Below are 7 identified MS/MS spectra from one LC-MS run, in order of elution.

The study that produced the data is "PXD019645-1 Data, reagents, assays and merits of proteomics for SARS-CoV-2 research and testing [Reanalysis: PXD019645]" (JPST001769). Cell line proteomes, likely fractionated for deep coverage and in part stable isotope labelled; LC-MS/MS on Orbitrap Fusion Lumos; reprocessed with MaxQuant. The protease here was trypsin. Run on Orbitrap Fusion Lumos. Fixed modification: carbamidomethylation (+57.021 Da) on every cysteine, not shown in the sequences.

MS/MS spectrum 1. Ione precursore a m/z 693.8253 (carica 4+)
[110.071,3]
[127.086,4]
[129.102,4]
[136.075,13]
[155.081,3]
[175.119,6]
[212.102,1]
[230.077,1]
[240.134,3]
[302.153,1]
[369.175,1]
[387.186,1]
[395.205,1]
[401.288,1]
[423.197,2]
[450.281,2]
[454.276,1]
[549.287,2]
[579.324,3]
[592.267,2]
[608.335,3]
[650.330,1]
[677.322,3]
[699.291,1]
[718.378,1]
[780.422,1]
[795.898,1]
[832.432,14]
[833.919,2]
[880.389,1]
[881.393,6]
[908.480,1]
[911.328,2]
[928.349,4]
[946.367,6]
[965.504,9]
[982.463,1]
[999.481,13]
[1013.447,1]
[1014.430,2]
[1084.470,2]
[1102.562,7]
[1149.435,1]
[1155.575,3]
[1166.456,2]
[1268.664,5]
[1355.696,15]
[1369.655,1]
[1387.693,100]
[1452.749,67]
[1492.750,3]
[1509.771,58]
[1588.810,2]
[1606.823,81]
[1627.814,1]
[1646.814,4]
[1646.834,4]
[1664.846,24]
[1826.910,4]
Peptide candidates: {"EKETNDDNYGPGPSLRPPNVACWR": "very high, 99%"}
Assigned peaks:
[110.071,3] "n/a"
[127.086,4] "int(GP-CO)"
[129.102,4] "n/a"
[136.075,13] "immonium Y"
[155.081,3] "int(GP)"
[175.119,6] "y1"
[212.102,1] "int(PN)"
[230.077,1] "int(ND)"
[240.134,3] "b2-H2O"
[302.153,1] "n/a"
[369.175,1] "b3-H2O"
[387.186,1] "b3"
[395.205,1] "n/a"
[401.288,1] "n/a"
[423.197,2] "n/a"
[450.281,2] "n/a"
[454.276,1] "int(PSLR)"
[549.287,2] "n/a"
[579.324,3] "n/a"
[592.267,2] "y4"
[608.335,3] "n/a"
[650.330,1] "n/a"
[677.322,3] "n/a"
[699.291,1] "b6-H2O"
[718.378,1] "n/a"
[780.422,1] "n/a"
[795.898,1] "n/a"
[832.432,14] "y15++"
[833.919,2] "n/a"
[880.389,1] "n/a"
[881.393,6] "n/a"
[908.480,1] "n/a"
[911.328,2] "n/a"
[928.349,4] "n/a"
[946.367,6] "b8"
[965.504,9] "n/a"
[982.463,1] "y8-NH3"
[999.481,13] "y8"
[1013.447,1] "n/a"
[1014.430,2] "n/a"
[1084.470,2] "n/a"
[1102.562,7] "n/a"
[1149.435,1] "b10-NH3"
[1155.575,3] "y9"
[1166.456,2] "b10"
[1268.664,5] "y10"
[1355.696,15] "y11"
[1369.655,1] "n/a"
[1387.693,100] "n/a"
[1452.749,67] "y12"
[1492.750,3] "y13-NH3"
[1509.771,58] "y13"
[1588.810,2] "y14-H2O"
[1606.823,81] "y14"
[1627.814,1] "n/a"
[1646.814,4] "y15-NH3"
[1646.834,4] "n/a"
[1664.846,24] "n/a"
[1826.910,4] "y16"

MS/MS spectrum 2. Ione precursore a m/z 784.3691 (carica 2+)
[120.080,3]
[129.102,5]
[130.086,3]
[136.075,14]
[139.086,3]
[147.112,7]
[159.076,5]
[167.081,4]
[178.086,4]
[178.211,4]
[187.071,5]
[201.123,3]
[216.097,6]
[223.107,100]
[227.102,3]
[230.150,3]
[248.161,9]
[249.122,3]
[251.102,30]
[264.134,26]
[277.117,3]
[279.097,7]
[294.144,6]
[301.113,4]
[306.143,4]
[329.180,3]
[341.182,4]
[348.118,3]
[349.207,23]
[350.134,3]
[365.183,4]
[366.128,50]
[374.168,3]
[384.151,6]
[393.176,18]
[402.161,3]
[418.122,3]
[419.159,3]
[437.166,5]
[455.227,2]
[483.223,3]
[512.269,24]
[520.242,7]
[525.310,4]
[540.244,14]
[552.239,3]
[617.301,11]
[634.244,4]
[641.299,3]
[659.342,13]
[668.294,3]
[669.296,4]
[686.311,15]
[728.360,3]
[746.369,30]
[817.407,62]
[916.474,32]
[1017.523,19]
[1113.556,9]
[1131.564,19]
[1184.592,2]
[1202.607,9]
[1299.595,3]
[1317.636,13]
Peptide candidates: {"SYDANTVASFYTTK": "very high, 99%"}
Assigned peaks:
[120.080,3] "immonium F"
[129.102,5] "y1-H2O"
[130.086,3] "y1-NH3"
[136.075,14] "immonium Y"
[139.086,3] "n/a"
[147.112,7] "y1"
[159.076,5] "int(AS)"
[167.081,4] "n/a"
[178.086,4] "n/a"
[178.211,4] "n/a"
[187.071,5] "int(DA)"
[201.123,3] "int(TV)"
[216.097,6] "int(NT)"
[223.107,100] "a2"
[227.102,3] "n/a"
[230.150,3] "y2-H2O"
[248.161,9] "y2"
[249.122,3] "n/a"
[251.102,30] "b2"
[264.134,26] "n/a"
[277.117,3] "n/a"
[279.097,7] "int(YD)"
[294.144,6] "n/a"
[301.113,4] "int(DAN)"
[306.143,4] "int(ASF)"
[329.180,3] "n/a"
[341.182,4] "n/a"
[348.118,3] "b3-H2O"
[349.207,23] "y3"
[350.134,3] "int(YDA)"
[365.183,4] "n/a"
[366.128,50] "b3"
[374.168,3] "n/a"
[384.151,6] "n/a"
[393.176,18] "n/a"
[402.161,3] "int(DANT)"
[418.122,3] "n/a"
[419.159,3] "b4-H2O"
[437.166,5] "b4"
[455.227,2] "n/a"
[483.223,3] "n/a"
[512.269,24] "y4"
[520.242,7] "n/a"
[525.310,4] "n/a"
[540.244,14] "n/a"
[552.239,3] "n/a"
[617.301,11] "n/a"
[634.244,4] "b6-H2O"
[641.299,3] "n/a"
[659.342,13] "y5"
[668.294,3] "n/a"
[669.296,4] "n/a"
[686.311,15] "n/a"
[728.360,3] "y6-H2O"
[746.369,30] "y6"
[817.407,62] "y7"
[916.474,32] "y8"
[1017.523,19] "y9"
[1113.556,9] "y10-H2O"
[1131.564,19] "y10"
[1184.592,2] "y11-H2O"
[1202.607,9] "y11"
[1299.595,3] "n/a"
[1317.636,13] "y12"

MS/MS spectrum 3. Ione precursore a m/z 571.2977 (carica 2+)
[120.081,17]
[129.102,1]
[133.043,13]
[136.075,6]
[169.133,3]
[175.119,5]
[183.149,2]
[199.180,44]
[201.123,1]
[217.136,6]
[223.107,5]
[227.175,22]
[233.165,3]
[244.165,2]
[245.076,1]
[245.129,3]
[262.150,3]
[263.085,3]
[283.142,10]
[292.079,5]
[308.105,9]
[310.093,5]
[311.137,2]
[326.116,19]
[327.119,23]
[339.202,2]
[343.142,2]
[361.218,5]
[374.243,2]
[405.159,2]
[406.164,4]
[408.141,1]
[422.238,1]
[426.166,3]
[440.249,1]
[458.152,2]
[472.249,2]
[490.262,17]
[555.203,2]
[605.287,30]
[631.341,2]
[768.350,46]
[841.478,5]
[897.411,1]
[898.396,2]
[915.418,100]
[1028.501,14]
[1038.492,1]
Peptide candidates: {"LLFYDEVSR": "very high, 99%"}
Assigned peaks:
[120.081,17] "immonium F"
[129.102,1] "n/a"
[133.043,13] "n/a"
[136.075,6] "immonium Y"
[169.133,3] "n/a"
[175.119,5] "y1"
[183.149,2] "n/a"
[199.180,44] "a2"
[201.123,1] "n/a"
[217.136,6] "n/a"
[223.107,5] "n/a"
[227.175,22] "b2"
[233.165,3] "n/a"
[244.165,2] "n/a"
[245.076,1] "int(DE)"
[245.129,3] "n/a"
[262.150,3] "y2"
[263.085,3] "n/a"
[283.142,10] "int(FY-CO)"
[292.079,5] "n/a"
[308.105,9] "n/a"
[310.093,5] "n/a"
[311.137,2] "int(FY)"
[326.116,19] "n/a"
[327.119,23] "n/a"
[339.202,2] "n/a"
[343.142,2] "n/a"
[361.218,5] "y3"
[374.243,2] "b3"
[405.159,2] "n/a"
[406.164,4] "n/a"
[408.141,1] "int(YDE)"
[422.238,1] "n/a"
[426.166,3] "int(FYD)"
[440.249,1] "n/a"
[458.152,2] "n/a"
[472.249,2] "y4-H2O"
[490.262,17] "y4"
[555.203,2] "int(FYDE)"
[605.287,30] "y5"
[631.341,2] "n/a"
[768.350,46] "y6"
[841.478,5] "n/a"
[897.411,1] "y7-H2O"
[898.396,2] "y7-NH3"
[915.418,100] "y7"
[1028.501,14] "y8"
[1038.492,1] "n/a"

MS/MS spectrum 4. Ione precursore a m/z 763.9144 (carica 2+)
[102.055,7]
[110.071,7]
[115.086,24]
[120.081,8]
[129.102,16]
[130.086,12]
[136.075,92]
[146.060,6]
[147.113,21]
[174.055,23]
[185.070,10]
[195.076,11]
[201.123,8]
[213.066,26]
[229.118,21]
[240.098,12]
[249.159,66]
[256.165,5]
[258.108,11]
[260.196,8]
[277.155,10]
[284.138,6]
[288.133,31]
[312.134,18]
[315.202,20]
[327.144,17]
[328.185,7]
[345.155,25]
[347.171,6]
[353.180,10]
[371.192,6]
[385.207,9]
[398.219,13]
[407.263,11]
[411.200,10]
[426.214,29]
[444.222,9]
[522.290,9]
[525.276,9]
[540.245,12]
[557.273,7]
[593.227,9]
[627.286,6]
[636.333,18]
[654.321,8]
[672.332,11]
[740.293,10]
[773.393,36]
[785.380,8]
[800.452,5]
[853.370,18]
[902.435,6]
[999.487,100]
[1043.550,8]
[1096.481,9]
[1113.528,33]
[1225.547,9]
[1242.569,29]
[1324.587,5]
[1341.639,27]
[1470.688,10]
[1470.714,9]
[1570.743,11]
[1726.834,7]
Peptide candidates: {"EQLLGWTAEALPAK": "high, 90%"}
Assigned peaks:
[102.055,7] "a1"
[110.071,7] "n/a"
[115.086,24] "n/a"
[120.081,8] "n/a"
[129.102,16] "y1-H2O"
[130.086,12] "y1-NH3"
[136.075,92] "n/a"
[146.060,6] "n/a"
[147.113,21] "y1"
[174.055,23] "n/a"
[185.070,10] "n/a"
[195.076,11] "n/a"
[201.123,8] "y2-NH3"
[213.066,26] "n/a"
[229.118,21] "n/a"
[240.098,12] "b2-H2O"
[249.159,66] "n/a"
[256.165,5] "n/a"
[258.108,11] "b2"
[260.196,8] "n/a"
[277.155,10] "n/a"
[284.138,6] "n/a"
[288.133,31] "n/a"
[312.134,18] "n/a"
[315.202,20] "y3"
[327.144,17] "n/a"
[328.185,7] "n/a"
[345.155,25] "n/a"
[347.171,6] "n/a"
[353.180,10] "b3-H2O"
[371.192,6] "b3"
[385.207,9] "n/a"
[398.219,13] "n/a"
[407.263,11] "n/a"
[411.200,10] "n/a"
[426.214,29] "n/a"
[444.222,9] "n/a"
[522.290,9] "n/a"
[525.276,9] "n/a"
[540.245,12] "n/a"
[557.273,7] "n/a"
[593.227,9] "n/a"
[627.286,6] "n/a"
[636.333,18] "n/a"
[654.321,8] "n/a"
[672.332,11] "n/a"
[740.293,10] "n/a"
[773.393,36] "n/a"
[785.380,8] "n/a"
[800.452,5] "y8"
[853.370,18] "n/a"
[902.435,6] "n/a"
[999.487,100] "n/a"
[1043.550,8] "y10"
[1096.481,9] "n/a"
[1113.528,33] "n/a"
[1225.547,9] "n/a"
[1242.569,29] "n/a"
[1324.587,5] "n/a"
[1341.639,27] "n/a"
[1470.688,10] "n/a"
[1470.714,9] "n/a"
[1570.743,11] "n/a"
[1726.834,7] "n/a"

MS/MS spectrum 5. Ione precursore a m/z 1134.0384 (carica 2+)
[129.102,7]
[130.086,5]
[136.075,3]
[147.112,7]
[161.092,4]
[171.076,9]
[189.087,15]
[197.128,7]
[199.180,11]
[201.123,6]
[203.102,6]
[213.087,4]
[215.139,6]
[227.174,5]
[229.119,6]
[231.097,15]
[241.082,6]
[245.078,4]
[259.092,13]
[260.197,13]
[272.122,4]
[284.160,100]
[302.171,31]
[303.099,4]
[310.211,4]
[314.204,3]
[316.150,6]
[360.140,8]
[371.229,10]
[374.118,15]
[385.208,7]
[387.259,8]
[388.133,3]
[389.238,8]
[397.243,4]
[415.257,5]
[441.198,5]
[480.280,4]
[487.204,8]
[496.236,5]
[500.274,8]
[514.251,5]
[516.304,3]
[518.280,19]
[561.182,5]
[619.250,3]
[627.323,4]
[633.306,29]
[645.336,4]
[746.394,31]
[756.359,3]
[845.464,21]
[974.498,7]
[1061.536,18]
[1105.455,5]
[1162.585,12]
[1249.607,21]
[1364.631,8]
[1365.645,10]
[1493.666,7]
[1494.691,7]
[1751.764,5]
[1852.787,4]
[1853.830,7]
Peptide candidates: {"TSLITEEEDSTSEVLDEELK": "very high, 99%"}
Assigned peaks:
[129.102,7] "y1-H2O"
[130.086,5] "y1-NH3"
[136.075,3] "n/a"
[147.112,7] "y1"
[161.092,4] "a2"
[171.076,9] "b2-H2O"
[189.087,15] "b2"
[197.128,7] "int(IT-H2O)"
[199.180,11] "int(LI-CO)"
[201.123,6] "int(SL)"
[203.102,6] "int(TE-CO)"
[213.087,4] "int(TE-H2O)"
[215.139,6] "int(IT)"
[227.174,5] "int(LI)"
[229.119,6] "int(EV)"
[231.097,15] "int(TE)"
[241.082,6] "int(EE-H2O)"
[245.078,4] "int(ED)"
[259.092,13] "int(EE)"
[260.197,13] "y2"
[272.122,4] "n/a"
[284.160,100] "b3-H2O"
[302.171,31] "b3"
[303.099,4] "n/a"
[310.211,4] "n/a"
[314.204,3] "int(SLI)"
[316.150,6] "int(SEV)"
[360.140,8] "int(TEE)"
[371.229,10] "y3-H2O"
[374.118,15] "int(EED)"
[385.208,7] "n/a"
[387.259,8] "a4"
[388.133,3] "int(EEE)"
[389.238,8] "y3"
[397.243,4] "b4-H2O"
[415.257,5] "b4"
[441.198,5] "n/a"
[480.280,4] "n/a"
[487.204,8] "int(LDEE)"
[496.236,5] "n/a"
[500.274,8] "y4-H2O"
[514.251,5] "n/a"
[516.304,3] "b5"
[518.280,19] "y4"
[561.182,5] "n/a"
[619.250,3] "n/a"
[627.323,4] "b6-H2O"
[633.306,29] "y5"
[645.336,4] "b6"
[746.394,31] "y6"
[756.359,3] "n/a"
[845.464,21] "y7"
[974.498,7] "y8"
[1061.536,18] "y9"
[1105.455,5] "n/a"
[1162.585,12] "y10"
[1249.607,21] "y11"
[1364.631,8] "y12"
[1365.645,10] "y12 iso1"
[1493.666,7] "y13"
[1494.691,7] "n/a"
[1751.764,5] "y15"
[1852.787,4] "y16"
[1853.830,7] "n/a"

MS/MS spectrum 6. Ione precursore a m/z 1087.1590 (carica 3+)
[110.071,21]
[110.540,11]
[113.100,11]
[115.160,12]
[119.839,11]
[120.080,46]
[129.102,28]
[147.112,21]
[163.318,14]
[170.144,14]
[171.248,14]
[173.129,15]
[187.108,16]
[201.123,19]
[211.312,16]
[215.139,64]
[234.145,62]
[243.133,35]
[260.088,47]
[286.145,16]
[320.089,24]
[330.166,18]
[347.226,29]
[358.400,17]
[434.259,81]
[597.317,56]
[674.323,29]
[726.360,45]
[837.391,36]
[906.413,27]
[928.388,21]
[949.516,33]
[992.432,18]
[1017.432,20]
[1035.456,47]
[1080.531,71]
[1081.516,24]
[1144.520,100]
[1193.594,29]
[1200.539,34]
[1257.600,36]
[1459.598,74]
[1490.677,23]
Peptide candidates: {"EIFFHYSEFSGDVDSLELGDM(+15.99)VEYSLSK": "high, 90%"}
Assigned peaks:
[110.071,21] "immonium H"
[110.540,11] "n/a"
[113.100,11] "n/a"
[115.160,12] "n/a"
[119.839,11] "n/a"
[120.080,46] "immonium F"
[129.102,28] "y1-H2O"
[147.112,21] "y1"
[163.318,14] "n/a"
[170.144,14] "n/a"
[171.248,14] "n/a"
[173.129,15] "int(SL-CO)"
[187.108,16] "n/a"
[201.123,19] "int(SL)"
[211.312,16] "n/a"
[215.139,64] "a2"
[234.145,62] "y2"
[243.133,35] "b2"
[260.088,47] "int(SGD)"
[286.145,16] "n/a"
[320.089,24] "int(GDM(+15.99))"
[330.166,18] "int(SLE)"
[347.226,29] "y3"
[358.400,17] "n/a"
[434.259,81] "y4"
[597.317,56] "y5"
[674.323,29] "b5"
[726.360,45] "y6"
[837.391,36] "b6"
[906.413,27] "b7-H2O"
[928.388,21] "n/a"
[949.516,33] "n/a"
[992.432,18] "n/a"
[1017.432,20] "n/a"
[1035.456,47] "b8-H2O"
[1080.531,71] "n/a"
[1081.516,24] "n/a"
[1144.520,100] "y10"
[1193.594,29] "y11-CH4SO"
[1200.539,34] "b9"
[1257.600,36] "y11"
[1459.598,74] "b12"
[1490.677,23] "n/a"

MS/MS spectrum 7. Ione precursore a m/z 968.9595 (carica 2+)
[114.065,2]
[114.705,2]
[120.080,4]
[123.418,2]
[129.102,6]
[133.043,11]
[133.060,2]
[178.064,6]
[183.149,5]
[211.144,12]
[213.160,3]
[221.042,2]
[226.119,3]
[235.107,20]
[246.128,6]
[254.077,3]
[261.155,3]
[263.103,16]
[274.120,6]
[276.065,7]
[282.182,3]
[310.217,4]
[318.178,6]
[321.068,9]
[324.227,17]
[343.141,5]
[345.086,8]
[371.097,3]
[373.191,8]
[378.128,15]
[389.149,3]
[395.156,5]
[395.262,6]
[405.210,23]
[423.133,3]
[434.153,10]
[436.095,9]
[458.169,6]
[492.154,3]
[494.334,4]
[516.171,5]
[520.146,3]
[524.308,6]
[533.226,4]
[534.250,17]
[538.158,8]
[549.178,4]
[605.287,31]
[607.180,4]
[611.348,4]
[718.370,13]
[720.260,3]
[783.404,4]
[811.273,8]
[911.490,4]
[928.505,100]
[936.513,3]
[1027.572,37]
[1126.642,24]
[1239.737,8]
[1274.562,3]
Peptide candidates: {"DFDCCLVVPLIAESGNK": "very high, 99%"}
Assigned peaks:
[114.065,2] "n/a"
[114.705,2] "n/a"
[120.080,4] "immonium F"
[123.418,2] "n/a"
[129.102,6] "y1-H2O"
[133.043,11] "immonium C(cam)"
[133.060,2] "n/a"
[178.064,6] "n/a"
[183.149,5] "int(PL-CO)"
[211.144,12] "int(PL)"
[213.160,3] "int(LV)"
[221.042,2] "n/a"
[226.119,3] "n/a"
[235.107,20] "a2"
[246.128,6] "int(CL-CO)"
[254.077,3] "n/a"
[261.155,3] "y2"
[263.103,16] "b2"
[274.120,6] "int(CL)"
[276.065,7] "int(DC)"
[282.182,3] "n/a"
[310.217,4] "n/a"
[318.178,6] "y3"
[321.068,9] "int(CC)"
[324.227,17] "int(PLI)"
[343.141,5] "n/a"
[345.086,8] "n/a"
[371.097,3] "n/a"
[373.191,8] "int(CLV)"
[378.128,15] "b3"
[389.149,3] "n/a"
[395.156,5] "n/a"
[395.262,6] "int(PLIA)"
[405.210,23] "y4"
[423.133,3] "int(FDC)"
[434.153,10] "int(CCL)"
[436.095,9] "int(DCC)"
[458.169,6] "n/a"
[492.154,3] "n/a"
[494.334,4] "n/a"
[516.171,5] "n/a"
[520.146,3] "b4-H2O"
[524.308,6] "int(PLIAE)"
[533.226,4] "n/a"
[534.250,17] "y5"
[538.158,8] "b4"
[549.178,4] "int(DCCL)"
[605.287,31] "y6"
[607.180,4] "n/a"
[611.348,4] "n/a"
[718.370,13] "y7"
[720.260,3] "n/a"
[783.404,4] "n/a"
[811.273,8] "b6"
[911.490,4] "n/a"
[928.505,100] "y9"
[936.513,3] "n/a"
[1027.572,37] "y10"
[1126.642,24] "y11"
[1239.737,8] "y12"
[1274.562,3] "n/a"